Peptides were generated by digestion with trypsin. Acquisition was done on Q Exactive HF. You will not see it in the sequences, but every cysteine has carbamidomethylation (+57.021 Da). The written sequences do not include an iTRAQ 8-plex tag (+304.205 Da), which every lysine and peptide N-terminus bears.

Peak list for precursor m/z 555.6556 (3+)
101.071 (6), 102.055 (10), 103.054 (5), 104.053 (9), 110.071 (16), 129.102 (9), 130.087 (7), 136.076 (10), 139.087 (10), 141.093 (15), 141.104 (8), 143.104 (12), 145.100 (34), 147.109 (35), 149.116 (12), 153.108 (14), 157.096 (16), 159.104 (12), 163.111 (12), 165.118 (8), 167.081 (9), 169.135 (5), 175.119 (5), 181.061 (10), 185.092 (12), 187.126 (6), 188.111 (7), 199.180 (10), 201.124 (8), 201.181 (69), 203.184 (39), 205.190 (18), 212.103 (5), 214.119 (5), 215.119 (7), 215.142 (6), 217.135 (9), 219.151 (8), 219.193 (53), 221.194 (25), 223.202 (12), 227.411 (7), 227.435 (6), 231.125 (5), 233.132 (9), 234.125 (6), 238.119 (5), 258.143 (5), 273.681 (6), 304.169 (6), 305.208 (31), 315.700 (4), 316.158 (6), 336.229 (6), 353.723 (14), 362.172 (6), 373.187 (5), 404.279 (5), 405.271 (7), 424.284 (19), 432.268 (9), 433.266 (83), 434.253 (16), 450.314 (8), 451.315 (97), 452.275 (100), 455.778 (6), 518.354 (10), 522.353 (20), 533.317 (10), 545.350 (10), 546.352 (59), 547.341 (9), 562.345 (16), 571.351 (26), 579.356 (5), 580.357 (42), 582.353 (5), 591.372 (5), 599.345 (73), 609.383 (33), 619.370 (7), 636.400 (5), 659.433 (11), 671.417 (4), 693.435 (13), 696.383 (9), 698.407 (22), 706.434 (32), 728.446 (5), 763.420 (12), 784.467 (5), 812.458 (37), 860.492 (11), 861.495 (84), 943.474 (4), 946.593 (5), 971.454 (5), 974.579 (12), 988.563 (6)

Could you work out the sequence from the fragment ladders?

Since the precursor at m/z 555.6556 has charge 3+, its neutral mass is 1663.945 Da.

y ladder as read from the C-terminus, with water plus a proton (19.018) as the base:
y1 451.315: +432.297 = K(+304.21)
y2 522.353: +71.038 = A
y3 609.383: +87.030 = S
y4 706.434: +97.051 = P
From: last y ion; to: whole peptide (MH+); difference: 958.52 = a gap (residues unknown)

b ladder, read from the N-terminal end, beginning with a proton (1.007):
b1 452.275: +451.268 = F with the terminal +304.21
b2 599.345: +147.070 = F
b3 698.407: +99.062 = V
b4 812.458: +114.051 = N

b 812.458 plus y 706.434 differs from the neutral mass plus two protons by 147.07 = F

Peptide match FFVNFPSAK; calc. mass 1663.955 Da.

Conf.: 99%
Peak assignments: {"452.275": "b1", "451.315": "y1", "599.345": "b2", "812.458": "b4", "609.383": "y3", "706.434": "y4", "305.208": "cleaved tag", "571.351": "a2", "698.407": "b3", "522.353": "y2", "424.284": "a1", "353.723": "y4++", "591.372": "y3-H2O"}